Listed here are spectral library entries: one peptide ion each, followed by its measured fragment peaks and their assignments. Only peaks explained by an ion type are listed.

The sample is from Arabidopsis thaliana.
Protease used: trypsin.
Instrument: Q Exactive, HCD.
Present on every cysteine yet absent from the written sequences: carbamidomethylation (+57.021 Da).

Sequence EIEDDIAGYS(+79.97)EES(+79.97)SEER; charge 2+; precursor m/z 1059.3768
175.119 19 y1
215.139 39 a2
225.123 20 b2-H2O
243.134 25 b2
304.161 15 y2
342.093 19 int. EDD-H2O
354.166 17 b3-H2O
360.104 39 int. EDD
372.177 12 b3
473.187 19 int. IEDD
520.238 17 y4
584.220 65 b5-H2O
589.258 11 y5-H3PO4
602.230 63 b5
687.236 18 y5
687.320 20 a6
697.304 25 b6-H2O
715.315 37 b6
718.300 13 y6-H3PO4
768.340 15 b7-H2O
786.351 28 b7
1006.434 14 b9
1010.388 66 parent-H3PO4^2+
1014.341 38 y8-H3PO4
1112.318 38 y8
1177.404 21 y9-H3PO4
1234.426 100 y10-H3PO4
1305.463 98 y11-H3PO4
1332.402 73 y10
1403.439 74 y11
1418.549 13 y12-H3PO4
P(correct): 95%

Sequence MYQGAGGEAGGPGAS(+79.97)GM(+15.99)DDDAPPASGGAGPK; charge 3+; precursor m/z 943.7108
244.166 4 y2
267.116 13 a2
301.187 5 y3
371.197 9 y9^2+
419.724 96 y10^2+
423.170 9 b3
486.268 7 y6
551.228 5 b5
573.299 8 y7
644.336 5 y8
741.389 32 y9
794.316 5 b8
838.442 100 y10
865.346 7 b9
876.874 9 y20-H3PO4^2+
905.385 5 y21-H3PO4^2+
909.477 16 y11
922.374 6 b10
925.869 11 y20^2+
933.900 6 y22-H3PO4^2+
961.390 3 b11-H2O
979.396 7 b11
1024.504 9 y12
1090.971 4 y26-H3PO4^2+
1139.536 5 y13
1204.500 4 b14
1254.564 8 y14
1893.697 7 b21-H3PO4
1991.693 5 b21
P(correct): 99%